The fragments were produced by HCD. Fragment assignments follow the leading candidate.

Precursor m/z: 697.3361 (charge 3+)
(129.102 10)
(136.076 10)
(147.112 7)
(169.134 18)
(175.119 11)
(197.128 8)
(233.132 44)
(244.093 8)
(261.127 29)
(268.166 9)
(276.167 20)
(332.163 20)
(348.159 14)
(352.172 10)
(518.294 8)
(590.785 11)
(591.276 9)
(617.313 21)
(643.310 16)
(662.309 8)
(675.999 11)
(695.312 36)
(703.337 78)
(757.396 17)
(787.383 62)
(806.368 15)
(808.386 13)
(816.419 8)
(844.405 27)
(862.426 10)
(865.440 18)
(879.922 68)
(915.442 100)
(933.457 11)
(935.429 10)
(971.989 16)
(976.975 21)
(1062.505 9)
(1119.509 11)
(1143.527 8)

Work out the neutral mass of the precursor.
M = (m/z − 1.00728) × 3 = 2088.986 Da.

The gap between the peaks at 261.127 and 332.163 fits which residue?
Observed 71.036, residue mass 71.037, matched to alanine (A).

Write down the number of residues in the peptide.
The peptide is 18 residues long.

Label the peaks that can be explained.
mz,ion
175.119,y1+
276.167,y2+
518.294,y4+
865.440,y7+
617.313,y10++
787.383,y13++
844.405,y14++
879.922,y15++
915.442,y16++
971.989,y17++
261.127,b2+
332.163,b3+
197.128,b2-CH4SO+
268.166,b3-CH4SO+
233.132,a2+
244.093,int QD

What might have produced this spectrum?
- M[+15.9949]LAANPQDRPDAFELETR (prob. 99%)

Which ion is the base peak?
Peak at m/z 915.442, assigned y16++: the last 16 residues (AANPQDRPDAFELETR), charge 2+.

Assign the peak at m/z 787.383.
What appears at m/z 787.383 is y13++, namely the last 13 residues (PQDRPDAFELETR), charge 2+.